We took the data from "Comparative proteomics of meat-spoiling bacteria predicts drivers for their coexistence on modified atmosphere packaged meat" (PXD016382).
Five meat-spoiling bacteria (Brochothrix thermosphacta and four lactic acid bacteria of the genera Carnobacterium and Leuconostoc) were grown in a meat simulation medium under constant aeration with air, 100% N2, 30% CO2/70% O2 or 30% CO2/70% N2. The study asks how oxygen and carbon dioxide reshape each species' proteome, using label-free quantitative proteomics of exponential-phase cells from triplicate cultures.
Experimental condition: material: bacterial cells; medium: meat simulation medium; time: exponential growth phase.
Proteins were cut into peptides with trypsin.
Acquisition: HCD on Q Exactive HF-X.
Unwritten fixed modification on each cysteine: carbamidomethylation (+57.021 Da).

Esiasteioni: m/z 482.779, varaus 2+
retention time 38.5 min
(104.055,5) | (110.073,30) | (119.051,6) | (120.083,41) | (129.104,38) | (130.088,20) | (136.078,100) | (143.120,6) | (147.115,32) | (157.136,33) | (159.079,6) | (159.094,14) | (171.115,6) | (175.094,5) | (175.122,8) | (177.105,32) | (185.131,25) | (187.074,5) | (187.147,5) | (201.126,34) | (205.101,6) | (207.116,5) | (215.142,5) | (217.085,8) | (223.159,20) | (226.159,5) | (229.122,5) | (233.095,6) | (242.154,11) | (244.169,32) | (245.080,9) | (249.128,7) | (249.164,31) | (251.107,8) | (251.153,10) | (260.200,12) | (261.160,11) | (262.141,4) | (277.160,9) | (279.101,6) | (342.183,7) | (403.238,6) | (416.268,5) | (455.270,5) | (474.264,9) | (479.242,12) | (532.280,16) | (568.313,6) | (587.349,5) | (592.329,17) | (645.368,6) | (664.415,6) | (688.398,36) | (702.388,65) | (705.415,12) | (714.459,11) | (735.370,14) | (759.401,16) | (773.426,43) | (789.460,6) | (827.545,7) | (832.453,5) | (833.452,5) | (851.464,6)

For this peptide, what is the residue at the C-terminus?
Lysine (K)

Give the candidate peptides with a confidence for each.
- LYTITEPK 99%

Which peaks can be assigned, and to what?
129.104: y1-H2O | 130.088: y1-NH3 | 136.078: immonium Y | 147.115: y1 | 226.159: y2-H2O | 229.122: y4-NH3^2 | 244.169: y2 | 249.164: a2 | 277.160: b2 | 474.264: y4 | 587.349: y5 | 688.398: y6 | 833.452: y7-H2O | 851.464: y7
Likely interfering peptide: HINNLLLK/2 at m/z 482.81, with 251.153: b2 | 260.200: y2 | 479.242: b4 | 592.329: b5 | 705.415: b6 | 714.459: y6 | 827.545: y7